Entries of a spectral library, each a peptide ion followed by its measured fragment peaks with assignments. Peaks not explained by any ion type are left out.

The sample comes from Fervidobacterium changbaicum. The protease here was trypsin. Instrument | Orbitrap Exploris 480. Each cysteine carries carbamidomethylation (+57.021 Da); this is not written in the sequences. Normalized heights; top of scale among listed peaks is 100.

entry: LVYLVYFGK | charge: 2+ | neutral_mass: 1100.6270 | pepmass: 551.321
129.10; 7 = y1-H2O+
136.08; 48 = immonium Y
185.16; 100 = a2+
204.13; 27 = y2+
213.16; 44 = b2+
249.16; 25 = internal YL-CO
277.15; 23 = internal YL
351.20; 46 = y3+
376.22; 37 = b3+
514.27; 31 = y4+
613.33; 27 = y5+
726.43; 13 = y6+
889.49; 47 = y7+
END
Confidence: very strong, 99%

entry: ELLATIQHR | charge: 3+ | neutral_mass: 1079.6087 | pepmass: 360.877
175.12; 53 = y1+
215.14; 76 = a2+
225.12; 14 = b2-H2O+
243.13; 24 = b2+
277.16; 26 = y4++
312.18; 39 = y2+
318.68; 15 = y5-H2O++
327.69; 51 = y5++
354.20; 25 = y6-H2O++
363.21; 50 = y6++
423.21; 12 = y3-NH3+
440.24; 100 = y3+
553.32; 60 = y4+
654.37; 64 = y5+
725.40; 34 = y6+
END
Confidence: very strong, 99%